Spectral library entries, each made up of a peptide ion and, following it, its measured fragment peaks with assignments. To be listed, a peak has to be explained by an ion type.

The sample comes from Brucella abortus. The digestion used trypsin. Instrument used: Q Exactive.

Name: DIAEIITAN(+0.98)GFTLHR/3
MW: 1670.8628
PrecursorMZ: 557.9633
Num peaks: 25
120.08 7 imm F
173.09 30 int(TA)
175.12 22 y1
187.14 7 int(IT-CO)
197.13 6 int(IT-H2O)
199.18 26 int(II-CO)
215.14 30 int(IT)
227.18 6 int(II)
229.12 52 b2
243.13 17 int(EI)
288.12 5 int(TAN(+0.98))
300.16 16 b3
314.17 44 int(IAE)
423.22 6 y7++
425.26 6 y3
429.20 17 b4
509.26 16 y9++
526.31 19 y4
565.80 6 y10++
673.38 7 y5
730.40 65 y6
845.43 52 y7
916.47 70 y8
1017.51 100 y9
1130.60 37 y10
How sure: almost certain

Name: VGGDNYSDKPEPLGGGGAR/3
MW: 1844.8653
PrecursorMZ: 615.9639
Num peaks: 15
129.10 40 a2
157.10 12 b2
175.12 7 y1
227.10 9 int(PE)
230.08 7 int(DN)
342.69 9 y8++
474.24 64 y6
519.79 7 y11++
587.33 8 y7
620.82 10 y13++
684.38 61 y8
845.40 10 y17++
873.90 36 y18++
910.48 100 y10
1038.58 8 y11
How sure: almost certain

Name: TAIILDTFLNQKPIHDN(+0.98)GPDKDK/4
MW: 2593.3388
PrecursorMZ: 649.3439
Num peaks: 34
120.08 56 imm F
129.10 18 y1-H2O
145.10 88 a2
147.11 23 y1
173.09 94 b2
199.18 100 int(II-CO)
227.18 35 int(II)
229.12 16 int(LD)
253.09 20 int(HD)
262.14 9 y2
286.18 51 b3
298.21 8 int(AII)
330.17 9 y6++
390.23 15 y3
477.24 8 int(LDTF)
513.72 8 y9++
659.34 93 y6
695.01 17 y18+++
732.70 17 y19+++
770.39 9 y20+++
774.36 36 y7
795.38 8 y14-NH3++
803.90 26 y14++
860.43 39 y15++
889.39 17 y8
933.97 19 y16++
934.47 25 y16++ isotope
984.50 8 y17++
1026.45 16 y9
1032.99 17 y18-H2O++
1033.51 15 y18-NH3++
1042.01 35 y18++
1098.55 22 y19++
1236.60 32 y11
How sure: almost certain